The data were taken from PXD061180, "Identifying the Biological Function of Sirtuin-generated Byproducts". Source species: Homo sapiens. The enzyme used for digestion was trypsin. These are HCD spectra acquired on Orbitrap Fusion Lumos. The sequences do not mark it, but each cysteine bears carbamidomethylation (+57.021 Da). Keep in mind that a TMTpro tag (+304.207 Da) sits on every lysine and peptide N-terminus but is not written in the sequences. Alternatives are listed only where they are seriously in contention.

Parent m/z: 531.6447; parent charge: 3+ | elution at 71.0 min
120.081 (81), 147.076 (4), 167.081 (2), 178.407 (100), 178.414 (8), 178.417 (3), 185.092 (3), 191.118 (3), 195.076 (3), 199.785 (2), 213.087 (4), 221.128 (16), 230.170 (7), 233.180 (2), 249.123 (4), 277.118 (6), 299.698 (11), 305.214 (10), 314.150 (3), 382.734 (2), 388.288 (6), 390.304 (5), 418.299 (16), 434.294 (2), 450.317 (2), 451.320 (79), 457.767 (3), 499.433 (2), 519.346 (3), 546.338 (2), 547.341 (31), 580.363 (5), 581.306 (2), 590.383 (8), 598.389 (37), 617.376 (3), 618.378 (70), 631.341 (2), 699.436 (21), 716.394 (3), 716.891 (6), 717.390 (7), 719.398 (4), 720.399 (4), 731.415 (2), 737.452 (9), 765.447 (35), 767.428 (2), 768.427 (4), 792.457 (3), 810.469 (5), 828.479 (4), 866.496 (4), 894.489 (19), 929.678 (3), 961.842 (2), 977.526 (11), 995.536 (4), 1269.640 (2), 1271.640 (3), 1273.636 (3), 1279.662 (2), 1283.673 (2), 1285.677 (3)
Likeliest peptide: LEAFETFK 0.99
PTMs: only the fixed ones | Calculated monoisotopic mass: 1591.9107 Da | Matched intensity: 68% | Bond coverage: 7 of 7 | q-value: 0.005 | Source protein: Sorbitol dehydrogenase (SORD, Q00796) | Position in protein: 332-339 | Observed mass: 1591.912 Da | Stretches of unproven order: none
Peaks accounted for:
451.320: y1
598.389: y2
299.698: y2(2+)
699.436: y3
828.479: y4
418.299: b1
547.341: b2
618.378: b3
765.447: b4
894.489: b5
995.536: b6
434.294: y1-NH3
810.469: y4-H2O
977.526: b6-H2O
390.304: a1
519.346: a2
590.383: a3
737.452: a4
866.496: a5
221.128: int(TF-CO)
249.123: int(TF)
277.118: int(FE)
120.081: imm(F)
305.214: intact tag